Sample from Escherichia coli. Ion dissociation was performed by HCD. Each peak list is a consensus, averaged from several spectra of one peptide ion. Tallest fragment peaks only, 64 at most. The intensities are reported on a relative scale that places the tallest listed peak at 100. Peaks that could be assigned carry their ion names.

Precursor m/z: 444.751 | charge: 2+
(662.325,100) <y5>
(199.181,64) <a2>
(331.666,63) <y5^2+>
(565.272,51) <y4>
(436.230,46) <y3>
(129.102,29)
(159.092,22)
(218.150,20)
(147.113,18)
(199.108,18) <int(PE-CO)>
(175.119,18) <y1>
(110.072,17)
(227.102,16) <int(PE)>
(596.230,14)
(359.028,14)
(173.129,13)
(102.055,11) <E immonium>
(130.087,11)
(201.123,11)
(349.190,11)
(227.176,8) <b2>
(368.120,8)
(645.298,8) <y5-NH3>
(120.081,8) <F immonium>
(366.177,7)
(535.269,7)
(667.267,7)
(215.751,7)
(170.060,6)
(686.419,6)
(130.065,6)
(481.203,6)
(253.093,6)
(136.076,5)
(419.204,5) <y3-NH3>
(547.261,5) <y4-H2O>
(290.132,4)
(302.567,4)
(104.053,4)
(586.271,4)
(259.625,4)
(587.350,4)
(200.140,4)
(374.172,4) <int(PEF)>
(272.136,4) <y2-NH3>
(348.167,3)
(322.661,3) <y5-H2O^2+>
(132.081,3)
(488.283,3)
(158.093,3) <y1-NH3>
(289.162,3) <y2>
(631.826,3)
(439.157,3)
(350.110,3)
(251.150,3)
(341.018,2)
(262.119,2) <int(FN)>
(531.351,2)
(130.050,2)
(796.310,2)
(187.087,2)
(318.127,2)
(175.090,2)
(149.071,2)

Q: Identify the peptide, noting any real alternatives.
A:
- LIPEFNR, high, 99%

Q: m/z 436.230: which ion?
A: The m/z 436.230 peak is y3, meaning the last 3 residues (FNR), charge 1+.

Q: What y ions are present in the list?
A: y1, y2, y3, y4 and y5.

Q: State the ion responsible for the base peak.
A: Ion: y5. m/z: 662.325. Corresponds to the last 5 residues (PEFNR), charge 1+.

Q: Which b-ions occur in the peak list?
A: b2.